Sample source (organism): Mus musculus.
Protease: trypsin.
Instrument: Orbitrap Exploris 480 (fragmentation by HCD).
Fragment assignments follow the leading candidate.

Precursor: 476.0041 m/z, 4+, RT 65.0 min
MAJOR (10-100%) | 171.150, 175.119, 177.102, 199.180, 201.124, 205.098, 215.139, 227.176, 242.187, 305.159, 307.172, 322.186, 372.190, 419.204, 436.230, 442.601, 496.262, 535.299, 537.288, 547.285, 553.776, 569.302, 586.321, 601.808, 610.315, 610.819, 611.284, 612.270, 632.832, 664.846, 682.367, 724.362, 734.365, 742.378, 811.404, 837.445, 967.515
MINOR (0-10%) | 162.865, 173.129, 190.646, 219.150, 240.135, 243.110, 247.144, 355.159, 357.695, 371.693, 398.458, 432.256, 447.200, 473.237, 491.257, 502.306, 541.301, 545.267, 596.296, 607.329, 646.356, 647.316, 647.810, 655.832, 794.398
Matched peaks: y1 = 175.119, y3 = 432.256, y4 = 547.285, y5 = 646.356, y9(2+) = 537.288, y10(2+) = 601.808, b4 = 473.237, b5 = 586.321, b2-18 = 240.135, b5-17 = 569.302, b6-17 = 682.367
Sequence: KESQLLEADLQVDKER [0.99]
Modifications: none; Elemental formula: C80H137N23O30; Share of listed intensity explained: 21%; Cleavages seen: 8 of 15; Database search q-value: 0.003; Source protein: Oligophrenin-1 (Ophn1, Q99J31); Location: 156-171; Stretches of unproven order: K1-Q4, A8-Q11, K14-E15